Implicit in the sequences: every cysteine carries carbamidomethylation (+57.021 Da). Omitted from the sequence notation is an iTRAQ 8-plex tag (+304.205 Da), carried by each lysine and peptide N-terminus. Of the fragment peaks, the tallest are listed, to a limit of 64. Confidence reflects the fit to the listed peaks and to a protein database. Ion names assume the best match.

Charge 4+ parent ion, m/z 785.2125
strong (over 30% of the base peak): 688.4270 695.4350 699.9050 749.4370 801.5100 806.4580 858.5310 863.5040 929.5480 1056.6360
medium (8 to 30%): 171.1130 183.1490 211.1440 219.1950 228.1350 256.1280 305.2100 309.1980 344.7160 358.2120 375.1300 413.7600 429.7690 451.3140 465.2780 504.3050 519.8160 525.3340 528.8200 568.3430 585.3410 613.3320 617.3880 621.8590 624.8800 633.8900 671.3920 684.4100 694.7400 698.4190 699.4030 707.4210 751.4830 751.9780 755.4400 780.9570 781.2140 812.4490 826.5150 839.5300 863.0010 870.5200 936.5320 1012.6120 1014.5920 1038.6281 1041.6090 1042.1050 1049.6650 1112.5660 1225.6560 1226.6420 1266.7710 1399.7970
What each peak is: 699.91 [y10++]; 801.51 [b5]; 806.46 [y12++]; 1056.64 [b8]; 858.53 [b6]; 688.43 [b4]; 929.55 [y5]; 695.44 [y3]; 863.50 [y13++ M+1]; 749.44 [y11++]; 1042.11 [y16++ M+1]; 863.00 [y13++]; 694.74 [y16+++]; 621.86 [y8++]; 451.31 [y1]; 1041.61 [y16++]; 936.53 [y14++]; 465.28 [y5++]; 504.31 [b2]; 617.39 [b3]; 358.21 [internal-PLF]; 1266.77 [b10]; 211.14 [internal-PL]; 183.15 [internal-PL-CO]; 671.39 [y9++]; 305.21 [tag ion]; 585.34 [internal-PLFIN]; 228.14 [internal-IN]; 171.11 [internal-LG]; 256.13 [internal-GPT]; 780.96 [parent-NH3++++]; 684.41 [internal-PLFINV]; 781.21 [parent-NH3++++ M+1]; 1038.63 [b8-H2O]
Plausible peptides:
1. AQLALGPTPLFINVGVAELPHPFK: 0.99
Chemical formula: C135[13C]14H237N35[15N]2O36
Calculated monoisotopic mass: 3136.8262 Da
Mass error: -1.7 ppm
Intensity explained: 72%
Bonds covered: 16 of 23
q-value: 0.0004

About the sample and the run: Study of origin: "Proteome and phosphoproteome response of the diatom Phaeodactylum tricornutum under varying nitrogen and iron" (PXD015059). Species: Phaeodactylum tricornutum. Conditions of this sample: material: cells. Digestion: trypsin. The experiment used LTQ Orbitrap Velos as its mass spectrometer.